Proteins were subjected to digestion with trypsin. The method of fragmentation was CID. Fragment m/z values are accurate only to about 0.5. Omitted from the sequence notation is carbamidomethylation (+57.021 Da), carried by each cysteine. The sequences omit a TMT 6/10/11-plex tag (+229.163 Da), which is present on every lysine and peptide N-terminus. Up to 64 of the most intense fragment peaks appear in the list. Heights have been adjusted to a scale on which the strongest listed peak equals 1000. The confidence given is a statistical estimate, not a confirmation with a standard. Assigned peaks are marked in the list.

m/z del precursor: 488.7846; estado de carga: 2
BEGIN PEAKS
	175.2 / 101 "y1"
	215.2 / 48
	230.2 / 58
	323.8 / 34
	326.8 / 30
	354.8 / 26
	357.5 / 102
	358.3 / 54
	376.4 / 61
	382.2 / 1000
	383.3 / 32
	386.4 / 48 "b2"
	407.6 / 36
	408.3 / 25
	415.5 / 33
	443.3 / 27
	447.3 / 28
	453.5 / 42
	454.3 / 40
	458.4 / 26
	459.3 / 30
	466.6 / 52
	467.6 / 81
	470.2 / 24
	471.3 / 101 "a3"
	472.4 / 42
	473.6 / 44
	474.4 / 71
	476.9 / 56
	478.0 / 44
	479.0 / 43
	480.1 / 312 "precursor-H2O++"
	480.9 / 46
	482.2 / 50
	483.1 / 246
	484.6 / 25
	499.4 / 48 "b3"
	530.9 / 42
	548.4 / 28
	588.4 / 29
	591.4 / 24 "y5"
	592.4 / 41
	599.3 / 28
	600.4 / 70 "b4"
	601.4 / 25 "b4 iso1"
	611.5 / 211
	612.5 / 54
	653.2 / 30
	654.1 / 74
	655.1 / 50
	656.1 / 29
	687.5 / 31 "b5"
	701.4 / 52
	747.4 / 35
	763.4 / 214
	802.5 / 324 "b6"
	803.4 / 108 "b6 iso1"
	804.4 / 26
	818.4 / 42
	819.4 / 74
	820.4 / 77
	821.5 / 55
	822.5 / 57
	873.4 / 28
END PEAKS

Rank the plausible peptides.
- GVLTSDR, 0.90

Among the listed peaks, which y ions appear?
y1 and y5.

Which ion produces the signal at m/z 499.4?
Identity of m/z 499.4: b3 - the first 3 residues (GVL), charge 1+.

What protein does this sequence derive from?
Pleckstrin homology-like domain family A member 2 (PHLDA2, Q53GA4), residues 29 to 35.

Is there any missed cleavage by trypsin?
No missed sites.